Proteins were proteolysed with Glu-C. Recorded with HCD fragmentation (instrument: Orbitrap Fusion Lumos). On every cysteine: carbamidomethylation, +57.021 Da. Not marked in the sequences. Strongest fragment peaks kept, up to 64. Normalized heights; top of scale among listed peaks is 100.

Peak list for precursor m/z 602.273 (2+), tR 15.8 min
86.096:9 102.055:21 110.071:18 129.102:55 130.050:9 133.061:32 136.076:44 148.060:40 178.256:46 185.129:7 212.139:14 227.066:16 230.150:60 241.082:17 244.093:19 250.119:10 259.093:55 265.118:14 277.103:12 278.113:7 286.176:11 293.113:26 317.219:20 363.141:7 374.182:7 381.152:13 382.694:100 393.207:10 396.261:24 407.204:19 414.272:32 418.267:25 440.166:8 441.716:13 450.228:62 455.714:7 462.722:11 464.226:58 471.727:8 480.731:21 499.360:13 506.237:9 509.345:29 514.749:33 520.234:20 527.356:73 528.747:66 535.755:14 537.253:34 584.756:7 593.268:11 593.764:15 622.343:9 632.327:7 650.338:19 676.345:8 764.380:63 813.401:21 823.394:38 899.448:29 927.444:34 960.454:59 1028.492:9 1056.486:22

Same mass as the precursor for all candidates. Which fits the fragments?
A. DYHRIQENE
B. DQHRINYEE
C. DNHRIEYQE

B, peptide DQHRINYEE.

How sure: 0.99
Peaks accounted for: {"148.060": "y1 +E", "277.103": "y2 +E", "440.166": "y3 +Y", "823.394": "y6 +RIN", "960.454": "y7 +H", "480.731": "y7++", "244.093": "b2 +DQ", "381.152": "b3 +H", "537.253": "b4 +R", "650.338": "b5 +I", "764.380": "b6 +N", "382.694": "b6++", "927.444": "b7 +Y", "464.226": "b7++", "1056.486": "b8 +E", "528.747": "b8++", "130.050": "y1-H2O", "259.093": "y2-H2O", "471.727": "y7-H2O++", "535.755": "y8-H2O++", "227.066": "b2-NH3", "363.141": "b3-H2O", "632.327": "b5-H2O", "374.182": "b6-NH3++", "455.714": "b7-NH3++", "622.343": "a5", "899.448": "a7", "1028.492": "a8", "593.268": "p-H2O++", "593.764": "p-NH3++", "250.119": "internal-NY-CO", "265.118": "internal-YE-CO", "278.113": "internal-NY", "293.113": "internal-YE", "86.096": "immonium L/I", "102.055": "immonium E", "110.071": "immonium H", "136.076": "immonium Y"}